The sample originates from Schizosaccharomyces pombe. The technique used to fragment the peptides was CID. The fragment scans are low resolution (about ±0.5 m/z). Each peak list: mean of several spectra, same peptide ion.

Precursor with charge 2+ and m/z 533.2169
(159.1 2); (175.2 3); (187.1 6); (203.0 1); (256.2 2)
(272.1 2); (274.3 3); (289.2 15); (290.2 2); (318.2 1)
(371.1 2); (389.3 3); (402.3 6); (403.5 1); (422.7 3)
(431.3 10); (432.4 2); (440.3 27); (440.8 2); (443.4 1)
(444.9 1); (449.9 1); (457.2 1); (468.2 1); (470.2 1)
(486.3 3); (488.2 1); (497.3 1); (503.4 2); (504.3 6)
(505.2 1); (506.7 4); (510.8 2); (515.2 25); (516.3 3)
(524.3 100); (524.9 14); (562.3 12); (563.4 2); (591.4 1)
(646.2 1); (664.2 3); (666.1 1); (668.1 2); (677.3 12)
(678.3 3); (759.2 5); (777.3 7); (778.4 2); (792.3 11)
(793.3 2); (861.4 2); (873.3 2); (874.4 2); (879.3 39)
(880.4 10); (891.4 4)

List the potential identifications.
GESDDC(cam)INR - 99%

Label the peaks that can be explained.
precursor-H2O^2 524.3 | y7 879.3 | y7^2 440.3 | y2 289.2 | y5 677.3 | y4 562.3 | y6 792.3 | y7-H2O^2 431.3 | y7 13C 880.4 | b7 777.3 | b2 187.1 | y3 402.3 | b5 504.3 | b7-H2O 759.2 | b8 891.4 | y1 175.2 | b3 274.3 | b4 389.3 | b5-H2O 486.3 | b6 664.2 | y5 13C 678.3 | y6 13C 793.3 | y2-NH3 272.1 | b7 13C 778.4 | y4 13C 563.4 | b5 13C 505.2

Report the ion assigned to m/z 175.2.
The signal at m/z 175.2 corresponds to y1, namely the last residue (R), charge 1+.

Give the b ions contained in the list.
b2, b3, b4, b5, b6, b7 and b8.

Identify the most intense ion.
The peak at m/z 524.3 is precursor-H2O^2: the whole peptide after loss of water.

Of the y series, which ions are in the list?
y1, y2, y3, y4, y5, y6 and y7.